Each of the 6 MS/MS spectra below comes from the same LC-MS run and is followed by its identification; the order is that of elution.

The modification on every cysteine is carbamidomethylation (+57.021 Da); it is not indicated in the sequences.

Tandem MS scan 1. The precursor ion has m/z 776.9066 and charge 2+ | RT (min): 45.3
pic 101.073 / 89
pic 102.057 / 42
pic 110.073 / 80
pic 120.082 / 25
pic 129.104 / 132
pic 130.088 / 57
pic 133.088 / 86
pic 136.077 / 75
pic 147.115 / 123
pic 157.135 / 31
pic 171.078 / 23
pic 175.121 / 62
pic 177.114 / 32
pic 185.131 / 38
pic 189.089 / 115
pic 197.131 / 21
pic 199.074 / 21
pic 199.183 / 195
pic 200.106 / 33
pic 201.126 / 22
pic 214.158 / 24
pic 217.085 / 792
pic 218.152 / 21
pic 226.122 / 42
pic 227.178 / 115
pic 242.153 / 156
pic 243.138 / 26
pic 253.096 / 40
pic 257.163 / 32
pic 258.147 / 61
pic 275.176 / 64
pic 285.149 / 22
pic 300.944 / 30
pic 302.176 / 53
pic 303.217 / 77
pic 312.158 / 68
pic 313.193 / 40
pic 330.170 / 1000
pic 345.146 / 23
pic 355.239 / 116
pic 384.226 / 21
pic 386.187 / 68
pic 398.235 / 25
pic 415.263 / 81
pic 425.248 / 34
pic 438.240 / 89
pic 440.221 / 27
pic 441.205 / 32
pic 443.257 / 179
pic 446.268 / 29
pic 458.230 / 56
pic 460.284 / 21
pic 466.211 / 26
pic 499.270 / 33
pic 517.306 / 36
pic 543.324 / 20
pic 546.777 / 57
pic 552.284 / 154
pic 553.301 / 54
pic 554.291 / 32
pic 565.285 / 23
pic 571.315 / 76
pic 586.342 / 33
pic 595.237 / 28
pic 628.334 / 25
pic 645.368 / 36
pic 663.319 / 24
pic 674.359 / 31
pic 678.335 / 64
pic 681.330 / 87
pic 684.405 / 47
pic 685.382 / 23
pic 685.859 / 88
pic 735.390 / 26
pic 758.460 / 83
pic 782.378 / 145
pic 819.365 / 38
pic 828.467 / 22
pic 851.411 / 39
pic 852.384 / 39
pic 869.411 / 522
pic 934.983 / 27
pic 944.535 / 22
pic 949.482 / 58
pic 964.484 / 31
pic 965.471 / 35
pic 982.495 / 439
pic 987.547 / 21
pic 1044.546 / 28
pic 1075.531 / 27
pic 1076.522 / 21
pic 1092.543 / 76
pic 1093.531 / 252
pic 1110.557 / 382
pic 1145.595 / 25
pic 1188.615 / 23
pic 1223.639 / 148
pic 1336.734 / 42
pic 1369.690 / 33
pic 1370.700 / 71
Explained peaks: 147.115 = y1, 275.176 = y2, 438.240 = y3, 552.284 = y4, 681.330 = y5, 782.378 = y6, 869.411 = y7, 982.495 = y8, 1110.557 = y9, 1223.639 = y10, 1336.734 = y11, 217.085 = b2, 330.170 = b3, 443.257 = b4, 571.315 = b5, 684.405 = b6, 129.104 = y1-H2O, 130.088 = y1-NH3, 257.163 = y2-H2O, 258.147 = y2-NH3, 663.319 = y5-H2O, 852.384 = y7-NH3, 964.484 = y8-H2O, 965.471 = y8-NH3, 1092.543 = y9-H2O, 1093.531 = y9-NH3, 546.777 = y9-H2O++, 199.074 = b2-H2O, 312.158 = b3-H2O, 425.248 = b4-H2O, 553.301 = b5-H2O, 554.291 = b5-NH3, 189.089 = a2, 302.176 = a3, 415.263 = a4, 543.324 = a5, 199.183 = int(LI-CO), 201.126 = int(LS), 214.158 = int(IQ-CO), 227.178 = int(LI), 242.153 = int(IQ), 243.138 = int(EL), 345.146 = int(TEN), 355.239 = int(LIQ), 101.073 = imm Q, 102.057 = imm E, 136.077 = imm Y
Top hit: SELIQLSTENYQK
Confidence in the match: very strong, 99%
Chemical formula: C67H109N17O25
Theoretical neutral mass: 1551.7781 Da
Bonds covered: 11 of 12
Stretches of unproven order: S1-E2

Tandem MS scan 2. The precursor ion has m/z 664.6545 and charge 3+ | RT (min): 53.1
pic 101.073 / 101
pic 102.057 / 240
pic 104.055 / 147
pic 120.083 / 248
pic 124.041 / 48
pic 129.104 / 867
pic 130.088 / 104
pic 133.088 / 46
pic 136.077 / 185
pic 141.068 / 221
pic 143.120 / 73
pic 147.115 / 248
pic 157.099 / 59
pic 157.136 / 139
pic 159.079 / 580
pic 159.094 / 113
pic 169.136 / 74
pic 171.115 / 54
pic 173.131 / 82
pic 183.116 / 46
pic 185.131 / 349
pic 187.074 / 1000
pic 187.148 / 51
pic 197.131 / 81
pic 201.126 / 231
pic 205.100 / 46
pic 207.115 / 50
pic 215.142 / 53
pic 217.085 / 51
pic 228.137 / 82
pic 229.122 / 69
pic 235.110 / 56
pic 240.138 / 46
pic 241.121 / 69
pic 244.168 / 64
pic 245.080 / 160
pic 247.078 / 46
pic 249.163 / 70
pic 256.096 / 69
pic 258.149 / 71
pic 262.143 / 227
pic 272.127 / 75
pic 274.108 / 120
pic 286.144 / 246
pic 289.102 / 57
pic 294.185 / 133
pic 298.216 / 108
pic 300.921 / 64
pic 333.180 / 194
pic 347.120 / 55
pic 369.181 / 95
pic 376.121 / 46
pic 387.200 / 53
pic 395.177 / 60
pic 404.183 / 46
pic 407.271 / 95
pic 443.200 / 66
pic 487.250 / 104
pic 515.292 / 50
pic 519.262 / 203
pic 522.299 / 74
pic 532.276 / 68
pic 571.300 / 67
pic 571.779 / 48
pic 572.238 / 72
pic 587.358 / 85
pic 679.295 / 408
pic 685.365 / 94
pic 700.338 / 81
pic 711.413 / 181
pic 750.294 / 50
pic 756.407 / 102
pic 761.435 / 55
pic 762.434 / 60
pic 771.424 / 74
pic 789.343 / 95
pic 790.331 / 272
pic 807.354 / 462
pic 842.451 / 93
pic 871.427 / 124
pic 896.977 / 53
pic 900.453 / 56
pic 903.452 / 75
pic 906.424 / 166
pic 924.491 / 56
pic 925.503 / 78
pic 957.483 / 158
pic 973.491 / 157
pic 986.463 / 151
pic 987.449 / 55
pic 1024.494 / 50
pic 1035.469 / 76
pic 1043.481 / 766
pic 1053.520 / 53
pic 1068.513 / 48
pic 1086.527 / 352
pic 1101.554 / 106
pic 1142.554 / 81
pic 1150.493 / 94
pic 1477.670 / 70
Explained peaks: 147.115 = y1, 262.143 = y2, 333.180 = y3, 519.262 = y4, 679.295 = y5, 807.354 = y6, 404.183 = y6++, 906.424 = y7, 1035.469 = y8, 1150.493 = y9, 1477.670 = y12, 903.452 = y15++, 187.074 = b2, 274.108 = b3, 515.292 = b5, 258.149 = b5++, 711.413 = b7, 842.451 = b8, 957.483 = b9, 1086.527 = b10, 129.104 = y1-H2O, 130.088 = y1-NH3, 789.343 = y6-H2O, 790.331 = y6-NH3, 395.177 = y6-H2O++, 256.096 = b3-H2O, 369.181 = b4-H2O, 1068.513 = b10-H2O, 159.079 = a2, 169.136 = int(PV-CO), 173.131 = int(SL-CO), 183.116 = int(SL-H2O), 197.131 = int(PV), 201.126 = int(SL), 217.085 = int(ES), 228.137 = int(VQ), 229.122 = int(EV), 245.080 = int(DE), 247.078 = int(MD), 289.102 = int(QC), 347.120 = int(CW), 376.121 = int(MDE), 443.200 = int(PVMD), 101.073 = imm Q, 102.057 = imm E, 104.055 = imm M, 159.094 = imm W
Top hit: GESLKPVMDEVQCWADK
Confidence in the match: very strong, 99%
Chemical formula: C85H134N22O29S2
Theoretical neutral mass: 1990.9128 Da
Bonds covered: 13 of 16
Stretches of unproven order: G1-E2, L4-K5, P6-V7
Likely interfering peptide: DAVGDDAYDIFK (2+), giving 286.144 = b3, 294.185 = y2, 407.271 = y3, 522.299 = y4, 685.365 = y5, 756.407 = y6, 871.427 = y7, 986.463 = y8, 1043.481 = y9, 1142.554 = y10

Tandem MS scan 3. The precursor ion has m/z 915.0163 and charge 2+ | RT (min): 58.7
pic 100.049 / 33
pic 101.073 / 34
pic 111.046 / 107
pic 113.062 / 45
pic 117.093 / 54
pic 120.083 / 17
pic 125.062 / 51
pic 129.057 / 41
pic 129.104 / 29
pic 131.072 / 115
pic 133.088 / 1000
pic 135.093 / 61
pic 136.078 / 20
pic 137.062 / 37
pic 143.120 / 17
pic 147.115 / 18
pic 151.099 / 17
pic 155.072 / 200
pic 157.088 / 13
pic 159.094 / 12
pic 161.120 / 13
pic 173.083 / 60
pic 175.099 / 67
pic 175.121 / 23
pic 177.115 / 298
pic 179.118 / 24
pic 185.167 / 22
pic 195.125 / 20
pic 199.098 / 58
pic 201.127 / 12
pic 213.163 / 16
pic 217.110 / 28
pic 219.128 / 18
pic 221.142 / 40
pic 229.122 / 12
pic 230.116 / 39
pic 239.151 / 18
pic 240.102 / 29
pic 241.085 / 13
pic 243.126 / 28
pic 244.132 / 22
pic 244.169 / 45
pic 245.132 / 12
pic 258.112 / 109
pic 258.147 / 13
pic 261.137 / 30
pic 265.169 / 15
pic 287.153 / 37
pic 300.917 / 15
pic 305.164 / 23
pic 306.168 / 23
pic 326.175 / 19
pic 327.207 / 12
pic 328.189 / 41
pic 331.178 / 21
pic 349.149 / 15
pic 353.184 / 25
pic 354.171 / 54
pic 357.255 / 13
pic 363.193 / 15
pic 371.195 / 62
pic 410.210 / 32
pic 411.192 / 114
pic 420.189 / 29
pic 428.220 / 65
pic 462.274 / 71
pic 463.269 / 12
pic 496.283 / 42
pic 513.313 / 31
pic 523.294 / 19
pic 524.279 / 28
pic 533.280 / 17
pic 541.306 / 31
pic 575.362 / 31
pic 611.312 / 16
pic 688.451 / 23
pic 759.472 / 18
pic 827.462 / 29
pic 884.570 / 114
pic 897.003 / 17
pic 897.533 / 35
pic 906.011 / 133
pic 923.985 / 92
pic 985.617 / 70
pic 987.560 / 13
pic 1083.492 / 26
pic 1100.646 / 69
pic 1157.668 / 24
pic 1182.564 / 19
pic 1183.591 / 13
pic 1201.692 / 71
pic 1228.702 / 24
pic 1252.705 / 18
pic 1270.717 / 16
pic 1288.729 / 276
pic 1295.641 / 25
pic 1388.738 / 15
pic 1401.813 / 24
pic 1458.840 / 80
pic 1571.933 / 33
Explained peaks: 175.121 = y1, 462.274 = y4, 575.362 = y5, 688.451 = y6, 884.570 = y8, 985.617 = y9, 1100.646 = y10, 1201.692 = y11, 1288.729 = y12, 1401.813 = y13, 1458.840 = y14, 1571.933 = y15, 258.112 = b2, 371.195 = b3, 428.220 = b4, 541.306 = b5, 1270.717 = y12-H2O, 240.102 = b2-H2O, 241.085 = b2-NH3, 353.184 = b3-H2O, 354.171 = b3-NH3, 410.210 = b4-H2O, 411.192 = b4-NH3, 523.294 = b5-H2O, 524.279 = b5-NH3, 611.312 = b6-NH3, 101.073 = a1, 230.116 = a2, 513.313 = a5, 906.011 = precursor-H2O++, 258.147 = int(GIS)
Top hit: QELGISTDTPVLLSLSR
Confidence in the match: very strong, 99%
Chemical formula: C79H137N21O28
Theoretical neutral mass: 1827.9942 Da
Bonds covered: 12 of 16
Stretches of unproven order: Q1-E2, P10-V11, S14-S16

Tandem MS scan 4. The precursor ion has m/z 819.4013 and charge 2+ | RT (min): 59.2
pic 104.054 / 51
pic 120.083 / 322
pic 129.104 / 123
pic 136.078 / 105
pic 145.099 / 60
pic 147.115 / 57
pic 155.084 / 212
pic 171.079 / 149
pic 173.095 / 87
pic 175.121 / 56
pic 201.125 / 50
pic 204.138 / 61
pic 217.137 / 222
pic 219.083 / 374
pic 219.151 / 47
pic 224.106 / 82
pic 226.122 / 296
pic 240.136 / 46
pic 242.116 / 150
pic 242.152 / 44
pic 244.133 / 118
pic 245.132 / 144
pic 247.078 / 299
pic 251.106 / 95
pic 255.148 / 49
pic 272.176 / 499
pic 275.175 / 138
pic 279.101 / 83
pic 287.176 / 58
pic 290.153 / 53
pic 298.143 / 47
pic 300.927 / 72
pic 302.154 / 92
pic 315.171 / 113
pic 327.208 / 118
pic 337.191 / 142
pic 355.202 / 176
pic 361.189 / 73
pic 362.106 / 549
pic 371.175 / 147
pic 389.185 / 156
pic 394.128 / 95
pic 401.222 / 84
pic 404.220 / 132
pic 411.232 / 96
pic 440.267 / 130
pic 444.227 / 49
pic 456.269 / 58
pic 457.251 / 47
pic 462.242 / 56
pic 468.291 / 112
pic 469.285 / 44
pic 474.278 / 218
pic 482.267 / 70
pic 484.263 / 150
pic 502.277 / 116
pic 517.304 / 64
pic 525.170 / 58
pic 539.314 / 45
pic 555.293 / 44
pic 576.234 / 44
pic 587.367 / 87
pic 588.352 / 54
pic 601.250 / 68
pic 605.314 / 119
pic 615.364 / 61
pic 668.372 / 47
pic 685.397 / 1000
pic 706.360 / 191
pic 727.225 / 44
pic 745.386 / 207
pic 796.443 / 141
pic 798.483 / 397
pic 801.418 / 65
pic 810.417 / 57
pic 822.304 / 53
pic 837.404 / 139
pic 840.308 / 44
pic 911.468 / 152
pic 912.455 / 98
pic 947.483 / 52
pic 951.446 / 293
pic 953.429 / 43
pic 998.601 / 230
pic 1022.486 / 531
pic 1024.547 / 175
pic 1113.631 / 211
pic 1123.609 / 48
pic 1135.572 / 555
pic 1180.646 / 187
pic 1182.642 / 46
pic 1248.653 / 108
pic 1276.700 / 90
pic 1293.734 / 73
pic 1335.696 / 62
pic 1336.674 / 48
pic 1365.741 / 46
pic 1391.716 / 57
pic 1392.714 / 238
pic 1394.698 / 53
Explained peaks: 147.115 = y1, 204.138 = y2, 275.175 = y3, 404.220 = y4, 517.304 = y5, 588.352 = y6, 685.397 = y7, 798.483 = y8, 998.601 = y10, 1113.631 = y11, 1276.700 = y12, 1391.716 = y13, 247.078 = b2, 362.106 = b3, 525.170 = b4, 727.225 = b6, 840.308 = b7, 129.104 = y1-H2O, 668.372 = y7-NH3, 822.304 = b7-H2O, 219.083 = a2, 394.128 = int(DYD), 411.232 = int(PALE), 482.267 = int(PALEA), 104.054 = imm M, 136.078 = imm Y
Top hit: DMDYDSLLPALEAGK
Confidence in the match: very strong, 99%
Chemical formula: C71H112N16O26S
Theoretical neutral mass: 1636.7654 Da
Bonds covered: 13 of 14
Stretches of unproven order: D1-M2

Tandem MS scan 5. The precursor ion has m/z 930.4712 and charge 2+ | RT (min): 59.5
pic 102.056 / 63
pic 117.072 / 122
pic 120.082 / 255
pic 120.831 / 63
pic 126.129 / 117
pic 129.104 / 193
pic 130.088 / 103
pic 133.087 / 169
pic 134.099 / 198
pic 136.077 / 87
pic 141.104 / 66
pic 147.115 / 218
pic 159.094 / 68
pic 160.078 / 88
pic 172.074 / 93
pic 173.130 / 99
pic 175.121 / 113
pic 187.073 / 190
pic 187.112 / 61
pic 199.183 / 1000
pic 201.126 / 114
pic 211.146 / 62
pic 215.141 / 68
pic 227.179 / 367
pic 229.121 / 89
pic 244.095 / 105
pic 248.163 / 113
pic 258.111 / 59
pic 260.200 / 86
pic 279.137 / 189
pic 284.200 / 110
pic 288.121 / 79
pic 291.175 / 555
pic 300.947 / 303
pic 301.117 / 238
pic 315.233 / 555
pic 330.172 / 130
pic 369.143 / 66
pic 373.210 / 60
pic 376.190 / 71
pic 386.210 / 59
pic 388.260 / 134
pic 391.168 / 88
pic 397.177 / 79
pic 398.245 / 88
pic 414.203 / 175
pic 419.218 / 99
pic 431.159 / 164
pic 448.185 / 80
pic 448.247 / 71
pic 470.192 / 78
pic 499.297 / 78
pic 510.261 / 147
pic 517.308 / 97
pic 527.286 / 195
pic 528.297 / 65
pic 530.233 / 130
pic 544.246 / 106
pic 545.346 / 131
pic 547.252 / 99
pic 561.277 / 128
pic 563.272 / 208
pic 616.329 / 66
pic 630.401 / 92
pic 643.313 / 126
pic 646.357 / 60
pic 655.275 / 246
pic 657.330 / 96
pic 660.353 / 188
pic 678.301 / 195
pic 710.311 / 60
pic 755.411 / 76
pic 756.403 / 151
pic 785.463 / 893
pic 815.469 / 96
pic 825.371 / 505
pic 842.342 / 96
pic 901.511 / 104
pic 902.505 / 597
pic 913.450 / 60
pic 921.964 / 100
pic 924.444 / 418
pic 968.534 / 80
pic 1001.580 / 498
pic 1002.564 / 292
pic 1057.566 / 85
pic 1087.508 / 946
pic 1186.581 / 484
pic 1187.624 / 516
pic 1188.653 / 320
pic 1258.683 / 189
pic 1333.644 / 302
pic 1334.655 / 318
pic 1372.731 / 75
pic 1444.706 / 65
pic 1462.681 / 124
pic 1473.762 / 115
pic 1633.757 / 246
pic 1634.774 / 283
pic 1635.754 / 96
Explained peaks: 147.115 = y1, 248.163 = y2, 448.247 = y4, 563.272 = y5, 678.301 = y6, 825.371 = y7, 924.444 = y8, 1087.508 = y9, 1186.581 = y10, 1333.644 = y11, 1462.681 = y12, 1633.757 = y14, 227.179 = b2, 284.200 = b3, 398.245 = b4, 527.286 = b5, 129.104 = y1-H2O, 130.088 = y1-NH3, 510.261 = b5-NH3, 657.330 = b6-NH3, 755.411 = b7-H2O, 756.403 = b7-NH3, 199.183 = a2, 499.297 = a5, 921.964 = precursor-NH3++, 301.117 = int(GNE), 376.190 = int(EFV), 391.168 = int(NEF), 414.203 = int(IGNE), 448.185 = int(GNEF), 102.056 = imm E, 120.082 = imm F, 136.077 = imm Y, 1334.655 = y11 isotope, 1634.774 = y14 isotope
Top hit: IIGNEFVYVFDDEATK
Confidence in the match: very strong, 99%
Chemical formula: C86H126N18O28
Theoretical neutral mass: 1858.8989 Da
Bonds covered: 13 of 15
Stretches of unproven order: E13-A14

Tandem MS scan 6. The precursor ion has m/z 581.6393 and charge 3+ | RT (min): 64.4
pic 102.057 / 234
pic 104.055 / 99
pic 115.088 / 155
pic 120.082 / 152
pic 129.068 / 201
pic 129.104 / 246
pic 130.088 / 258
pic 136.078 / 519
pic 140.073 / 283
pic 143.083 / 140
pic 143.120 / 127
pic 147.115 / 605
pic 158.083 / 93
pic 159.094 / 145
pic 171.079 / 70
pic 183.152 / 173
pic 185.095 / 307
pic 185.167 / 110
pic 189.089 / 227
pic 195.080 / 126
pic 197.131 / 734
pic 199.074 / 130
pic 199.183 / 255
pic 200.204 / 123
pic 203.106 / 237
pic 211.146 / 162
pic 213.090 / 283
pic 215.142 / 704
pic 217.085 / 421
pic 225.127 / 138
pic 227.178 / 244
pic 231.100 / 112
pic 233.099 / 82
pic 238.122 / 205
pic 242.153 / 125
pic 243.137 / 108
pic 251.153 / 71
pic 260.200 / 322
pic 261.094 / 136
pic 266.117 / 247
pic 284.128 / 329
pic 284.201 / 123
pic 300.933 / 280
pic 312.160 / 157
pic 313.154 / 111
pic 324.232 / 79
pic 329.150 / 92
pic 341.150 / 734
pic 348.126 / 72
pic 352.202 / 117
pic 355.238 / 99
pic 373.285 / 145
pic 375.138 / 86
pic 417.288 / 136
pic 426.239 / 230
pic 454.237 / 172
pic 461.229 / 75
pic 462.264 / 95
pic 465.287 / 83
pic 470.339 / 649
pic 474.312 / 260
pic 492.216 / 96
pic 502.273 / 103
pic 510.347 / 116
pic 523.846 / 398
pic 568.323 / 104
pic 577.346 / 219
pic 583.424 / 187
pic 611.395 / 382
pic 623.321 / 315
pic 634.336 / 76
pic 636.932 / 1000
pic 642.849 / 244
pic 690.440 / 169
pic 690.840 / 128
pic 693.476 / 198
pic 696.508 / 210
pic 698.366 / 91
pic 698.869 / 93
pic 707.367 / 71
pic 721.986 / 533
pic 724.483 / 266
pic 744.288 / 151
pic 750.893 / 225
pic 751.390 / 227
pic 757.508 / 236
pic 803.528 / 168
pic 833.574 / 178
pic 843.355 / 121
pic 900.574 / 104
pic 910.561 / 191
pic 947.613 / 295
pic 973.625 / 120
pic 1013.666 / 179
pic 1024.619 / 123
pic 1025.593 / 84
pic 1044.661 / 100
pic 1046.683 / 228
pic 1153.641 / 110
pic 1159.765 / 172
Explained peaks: 147.115 = y1, 260.200 = y2, 373.285 = y3, 510.347 = y4, 611.395 = y5, 724.483 = y6, 910.561 = y7, 1153.641 = y9, 642.849 = y10++, 707.367 = y11++, 750.893 = y12++, 243.137 = b2, 129.104 = y1-H2O, 130.088 = y1-NH3, 568.323 = y9-H2O++, 634.336 = y10-NH3++, 698.366 = y11-H2O++, 225.127 = b2-H2O, 312.160 = b3-H2O, 102.057 = a1, 215.142 = a2, 348.126 = int(SEM), 352.202 = int(ITH), 375.138 = int(MEN), 465.287 = int(ITHL), 104.055 = imm M, 159.094 = imm W, 698.869 = y11-H2O++ isotope, 751.390 = y12++ isotope
Top hit: EISEMENWITHLLK
Confidence in the match: very strong, 99%
Chemical formula: C78H123N19O24S
Theoretical neutral mass: 1741.8709 Da
Bonds covered: 11 of 13
Stretches of unproven order: E1-I2, E6-N7

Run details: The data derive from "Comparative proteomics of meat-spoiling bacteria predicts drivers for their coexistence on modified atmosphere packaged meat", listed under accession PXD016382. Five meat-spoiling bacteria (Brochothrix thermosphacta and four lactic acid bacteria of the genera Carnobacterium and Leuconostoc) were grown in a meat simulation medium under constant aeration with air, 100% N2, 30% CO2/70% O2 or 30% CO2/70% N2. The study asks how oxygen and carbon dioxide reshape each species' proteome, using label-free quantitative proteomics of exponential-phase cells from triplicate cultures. Sample conditions: material: bacterial cells; medium: meat simulation medium; time: exponential growth phase. Proteins were cut into peptides with trypsin. Instrument: Q Exactive HF-X; fragmentation: HCD.